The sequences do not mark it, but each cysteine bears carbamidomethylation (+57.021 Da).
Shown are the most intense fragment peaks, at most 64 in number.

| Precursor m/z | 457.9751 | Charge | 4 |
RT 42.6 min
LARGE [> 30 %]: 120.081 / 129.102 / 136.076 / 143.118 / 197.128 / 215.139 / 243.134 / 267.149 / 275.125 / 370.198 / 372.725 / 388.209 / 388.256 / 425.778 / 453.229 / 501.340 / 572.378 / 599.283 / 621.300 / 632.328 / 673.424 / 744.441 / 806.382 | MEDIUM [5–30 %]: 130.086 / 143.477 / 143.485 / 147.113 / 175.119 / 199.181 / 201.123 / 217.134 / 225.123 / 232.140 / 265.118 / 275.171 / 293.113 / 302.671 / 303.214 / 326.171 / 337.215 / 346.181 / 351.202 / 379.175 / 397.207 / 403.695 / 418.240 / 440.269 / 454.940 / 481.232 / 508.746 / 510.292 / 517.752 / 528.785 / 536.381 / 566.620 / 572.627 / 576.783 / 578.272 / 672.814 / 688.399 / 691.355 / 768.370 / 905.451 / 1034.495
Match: HHIPFYEVDLCDRK (secure, 99%)
Modifications: only the fixed ones
Formula: C82H121N23O23S
Calculated monoisotopic mass: 1827.8726 Da
Matched intensity: 49%
Bonds covered: 12 of 13
Neutral mass: 1827.871 Da
Order taken from the database: none
Labelled peaks:
y1	147.113
y2	303.214
y3	418.240
y4	578.272
y5	691.355
y5++	346.181
y6	806.382
y6++	403.695
y7	905.451
y7++	453.229
y8	1034.495
y8++	517.752
y9++	599.283
y10++	672.814
y11+++	481.232
b2	275.125
b3	388.209
b4++	243.134
b5	632.328
y1-H2O	129.102
y1-NH3	130.086
y8-H2O++	508.746
b3-H2O	370.198
YE-CO internal	265.118
YE internal	293.113
imm(F)	120.081
imm(Y)	136.076

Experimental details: The peptides come from proteins digested with trypsin. Spectrometer: Orbitrap Ascend.